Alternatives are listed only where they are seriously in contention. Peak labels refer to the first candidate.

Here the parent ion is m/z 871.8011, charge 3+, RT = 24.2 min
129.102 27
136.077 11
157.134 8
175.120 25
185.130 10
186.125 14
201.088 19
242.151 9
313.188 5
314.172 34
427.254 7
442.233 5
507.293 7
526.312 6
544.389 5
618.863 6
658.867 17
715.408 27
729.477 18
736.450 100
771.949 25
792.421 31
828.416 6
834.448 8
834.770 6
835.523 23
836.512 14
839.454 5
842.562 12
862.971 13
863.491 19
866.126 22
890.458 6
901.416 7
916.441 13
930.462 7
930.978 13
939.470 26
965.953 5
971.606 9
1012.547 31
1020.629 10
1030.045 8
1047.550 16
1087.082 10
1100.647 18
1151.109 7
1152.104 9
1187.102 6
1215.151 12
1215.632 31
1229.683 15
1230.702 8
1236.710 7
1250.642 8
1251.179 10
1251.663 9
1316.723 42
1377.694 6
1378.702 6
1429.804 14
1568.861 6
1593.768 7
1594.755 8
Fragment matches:
* 175.120 = y1 +R
* 526.312 = y4 +HTL
* 736.450 = y6 +PL
* 835.523 = y7 +V
* 1020.629 = y9 +GK
* 1236.710 = y11 +SE
* 618.863 = y11^2
* 1030.045 = y17^2
* 1151.109 = y19^2 +EI
* 1215.151 = y21^2 +GA
* 1250.642 = y22^2 +A
* 185.130 = b2 +LA
* 242.151 = b3 +G
* 313.188 = b4 +A
* 442.233 = b5 +E
* 1012.547 = b10
* 1377.694 = b12 +W(ox)Y
* 1593.768 = b14 +SE
* 939.470 = b17^2 +GKV
* 186.125 = y3-H2O^2
* 792.421 = y13-H2O^2
* 930.462 = b17-H2O^2
* 157.134 = a2
* 866.126 = p-NH3^3
* 201.088 = internal AE
* 314.172 = internal AEI
* 136.077 = immonium Y
* 1378.702 = b12 isotope
Interpretation: LAGAEIARTEW(ox)YSEGKVPLHTLR (prob. 75%)
Observed mass: 2612.381 Da

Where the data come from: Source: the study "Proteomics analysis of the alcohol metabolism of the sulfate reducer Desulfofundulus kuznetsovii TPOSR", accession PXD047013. Source species: Desulfofundulus sp. TPOSR. Conditions of this sample: strain: TPOSR (DSM 110707); genome: GCF_011393055.1; material: cells; treatment: lactate (20 mM) as electron donor; time: mid-exponential phase. The digesting enzyme was trypsin. Precursors were fragmented using HCD; instrument: Orbitrap Exploris 480.